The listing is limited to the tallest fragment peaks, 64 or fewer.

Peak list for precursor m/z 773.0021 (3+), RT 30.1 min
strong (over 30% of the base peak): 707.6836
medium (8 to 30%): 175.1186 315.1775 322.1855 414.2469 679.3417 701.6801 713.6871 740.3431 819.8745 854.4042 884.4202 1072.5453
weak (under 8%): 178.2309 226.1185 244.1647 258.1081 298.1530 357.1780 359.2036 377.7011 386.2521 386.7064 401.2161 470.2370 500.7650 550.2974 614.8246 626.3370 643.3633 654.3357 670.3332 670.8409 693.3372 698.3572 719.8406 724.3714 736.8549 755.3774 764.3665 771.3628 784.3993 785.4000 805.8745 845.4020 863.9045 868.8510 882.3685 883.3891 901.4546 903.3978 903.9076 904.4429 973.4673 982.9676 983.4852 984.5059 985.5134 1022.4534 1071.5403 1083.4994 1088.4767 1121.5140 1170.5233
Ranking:
1) ASRVPS(ph)S(ph)DEEVVEEPQSRR | secure
Formula: C87H147N29O41P2 | Precursor error: +2.6 ppm | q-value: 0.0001 | Species: Mus musculus | Observed mass: 2315.984 Da
Assigned peaks: 740.34 -> p-H3PO4+++, 322.19 -> y5++, 414.25 -> b4, 315.18 -> b3, 175.12 -> y1, 679.34 -> y11++, 884.42 -> y7-NH3, 626.34 -> y5-NH3, 386.25 -> a4, 386.71 -> y6++, 983.49 -> y8-NH3, 903.91 -> y15-H3PO4++ isotope, 736.85 -> y12++, 903.40 -> y15-H3PO4++, 643.36 -> y5, 550.30 -> y9++, 771.36 -> y13-H3PO4++, 755.38 -> y6-NH3, 670.84 -> y11-H2O++ isotope, 298.15 -> b3-NH3, 670.33 -> y11-H2O++, 377.70 -> y6-H2O++, 614.82 -> y10++, 901.45 -> y7, 500.77 -> y8++

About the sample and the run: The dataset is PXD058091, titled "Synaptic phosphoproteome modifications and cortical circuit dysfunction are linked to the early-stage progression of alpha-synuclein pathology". Sample organism: Mus musculus. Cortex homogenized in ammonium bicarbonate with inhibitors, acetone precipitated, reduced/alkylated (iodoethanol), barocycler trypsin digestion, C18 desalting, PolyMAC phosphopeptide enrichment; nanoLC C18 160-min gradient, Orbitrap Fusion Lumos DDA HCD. Recorded for this sample: strain: C57; material: sensorimotor cortex homogenate; treatment: monomeric alpha-synuclein (control); time: 3 months post-injection; extract: phosphopeptide enrichment (PolyMAC). Enzyme used for proteolysis: trypsin. Precursors were fragmented using HCD; instrument: Orbitrap Fusion Lumos.